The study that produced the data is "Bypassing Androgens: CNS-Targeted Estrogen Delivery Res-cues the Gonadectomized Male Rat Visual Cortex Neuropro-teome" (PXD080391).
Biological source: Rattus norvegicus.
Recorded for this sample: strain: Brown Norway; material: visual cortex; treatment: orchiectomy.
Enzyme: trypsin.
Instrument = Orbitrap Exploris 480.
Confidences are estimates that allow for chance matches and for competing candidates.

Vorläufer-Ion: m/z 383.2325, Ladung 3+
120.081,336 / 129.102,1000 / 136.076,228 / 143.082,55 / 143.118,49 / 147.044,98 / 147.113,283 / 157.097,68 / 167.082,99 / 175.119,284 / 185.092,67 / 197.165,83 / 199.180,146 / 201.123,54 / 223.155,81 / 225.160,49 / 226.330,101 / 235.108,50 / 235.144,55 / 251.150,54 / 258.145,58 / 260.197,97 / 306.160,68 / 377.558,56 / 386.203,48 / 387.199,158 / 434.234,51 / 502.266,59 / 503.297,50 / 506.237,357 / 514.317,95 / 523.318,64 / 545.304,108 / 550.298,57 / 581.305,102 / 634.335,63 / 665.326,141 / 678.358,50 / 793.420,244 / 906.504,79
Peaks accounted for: 129.102 y1-H2O; 120.081 imm F; 147.113 y1; 793.420 y6; 665.326 y5; 906.504 y7; 258.145 y2-NH3; 550.298 y4; 377.558 parent-NH3+++; 225.160 b2-NH3; 386.203 y3-NH3
Likeliest peptide: KLIKDFQQK
Probability correct: 0.99
Modifications: none
Theoretical neutral mass: 1146.6761 Da
Mass error: -0.4 ppm
Bond coverage: 5 of 8
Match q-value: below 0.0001
Stretches of unproven order: K1-L2, F6-Q8